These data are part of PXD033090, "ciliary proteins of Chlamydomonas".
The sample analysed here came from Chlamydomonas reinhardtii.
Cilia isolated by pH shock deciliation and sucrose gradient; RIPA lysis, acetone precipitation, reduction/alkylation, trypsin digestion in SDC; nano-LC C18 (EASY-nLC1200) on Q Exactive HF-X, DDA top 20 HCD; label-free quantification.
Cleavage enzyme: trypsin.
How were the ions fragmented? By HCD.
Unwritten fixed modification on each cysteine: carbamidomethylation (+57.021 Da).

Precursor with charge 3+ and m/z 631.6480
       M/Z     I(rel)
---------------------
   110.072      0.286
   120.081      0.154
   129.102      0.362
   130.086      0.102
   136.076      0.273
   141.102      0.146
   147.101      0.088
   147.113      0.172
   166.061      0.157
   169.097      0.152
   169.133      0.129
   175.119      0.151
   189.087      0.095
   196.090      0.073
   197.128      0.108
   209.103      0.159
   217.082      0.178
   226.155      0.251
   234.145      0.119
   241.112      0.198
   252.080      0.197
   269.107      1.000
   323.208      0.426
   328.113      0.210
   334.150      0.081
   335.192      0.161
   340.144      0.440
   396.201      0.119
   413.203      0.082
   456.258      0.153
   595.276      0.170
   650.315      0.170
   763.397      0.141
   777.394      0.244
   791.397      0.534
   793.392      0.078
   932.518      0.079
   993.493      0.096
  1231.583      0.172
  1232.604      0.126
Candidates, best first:
1. MHAPPKPDDIPVMETSK [99%]
Elemental formula: C82H133N21O26S2 | Theoretical neutral mass: 1891.9172 Da | Precursor error: +2.6 ppm | Share of listed intensity explained: 74% | Backbone bonds with an ion: 8 of 16 | Protein: NAD(P)H dehydrogenase (quinone) (CHLRE_10g456000v5, A8I0H0) | Position in protein: 128-144 | Residues the ladder does not order: M1-H2, P4-K6, P7-I10, P11-V12, M13-E14
Fragment assignments: y1 = 147.113; y2 = 234.145; y3 = 335.192; y5 = 595.276; y7 = 791.397; y7^2 = 396.201; y11 = 1231.583; y14^2 = 777.394; b2 = 269.107; b3 = 340.144; y1-H2O = 129.102; y1-NH3 = 130.086; a2 = 241.112; internal-AP-CO = 141.102; internal-AP = 169.097; internal-PV-CO = 169.133; internal-TS = 189.087; internal-PV = 197.128; internal-HA = 209.103; internal-PK = 226.155; internal-PPK = 323.208; internal-PDD = 328.113; internal-PPKPDD = 650.315; Imm-H = 110.072